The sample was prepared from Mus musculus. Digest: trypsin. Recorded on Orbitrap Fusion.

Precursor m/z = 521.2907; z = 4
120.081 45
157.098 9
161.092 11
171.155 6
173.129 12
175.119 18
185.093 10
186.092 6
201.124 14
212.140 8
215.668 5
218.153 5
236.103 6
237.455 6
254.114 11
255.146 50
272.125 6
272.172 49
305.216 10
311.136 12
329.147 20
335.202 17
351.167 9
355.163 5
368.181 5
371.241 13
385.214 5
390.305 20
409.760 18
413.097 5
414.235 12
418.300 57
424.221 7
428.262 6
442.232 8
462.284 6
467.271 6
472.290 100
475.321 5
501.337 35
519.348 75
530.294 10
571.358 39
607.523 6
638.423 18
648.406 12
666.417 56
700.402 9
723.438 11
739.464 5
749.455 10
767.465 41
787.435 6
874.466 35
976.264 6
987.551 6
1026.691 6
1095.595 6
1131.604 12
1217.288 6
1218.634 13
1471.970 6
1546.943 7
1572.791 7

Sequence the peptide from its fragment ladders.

The precursor m/z of 521.2907 at charge 4+ translates to a neutral mass of 2081.134 Da.

We read the y series from the C-terminus, starting from water plus a proton (19.018):
y1 175.119: +156.101 = R
y2 272.172: +97.053 = P
y3 371.241: +99.069 = V
y4 472.290: +101.049 = T
y5 571.358: +99.068 = V
y6 700.402: +129.044 = E
y7 787.435: +87.033 = S
y8 874.466: +87.031 = S
y9 987.551: +113.085 = L/I
y11 1131.604: +144.053 = tentatively G + S, order unknown
y12 1218.634: +87.030 = S
Beyond the last y ion, up to the whole peptide (MH+): 863.51 = a gap of unknown composition

b series, N-terminal end first, starting from the mass of a proton (1.007):
b1 418.300: +417.293 = L/I with the terminal +304.21
b2 519.348: +101.048 = T
b3 666.417: +147.069 = F
b4 767.465: +101.048 = T
b ion 1095.595: +328.130 = a gap of unknown composition

The complement of y 1218.634 lies 97.05 from b 767.465: P

That gives [TMTpro]-LTFTPS(144.053 Da)LSSEVTVPR; these steps do not settle the rest. Mass does not tell L from I, so L stands for either.

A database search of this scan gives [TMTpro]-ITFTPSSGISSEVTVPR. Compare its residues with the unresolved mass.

Gap 144.053 -> SG (144.053)
Its calculated mass is 2081.133 Da, and the precursor gives 2081.134.

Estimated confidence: almost certain
Annotated peaks: 120.08 immonium F | 157.10 int. PS-CO | 173.13 int. IS-CO | 175.12 y1 | 185.09 int. PS | 201.12 int. IS | 254.11 int. PSS-H2O | 255.15 y2-NH3 | 272.13 int. PSS | 272.17 y2 | 305.22 tag ion | 329.15 int. PSSG | 371.24 y3 | 385.21 y7-H2O++ | 390.31 a1 | 418.30 b1 | 442.23 int. PSSGI | 472.29 y4 | 501.34 b2-H2O | 519.35 b2 | 571.36 y5 | 638.42 a3 | 648.41 b3-H2O | 666.42 b3 | 700.40 y6 | 749.46 b4-H2O | 767.47 b4 | 787.44 y7 | 874.47 y8 | 987.55 y9 | 1095.60 b8 | 1131.60 y11 | 1218.63 y12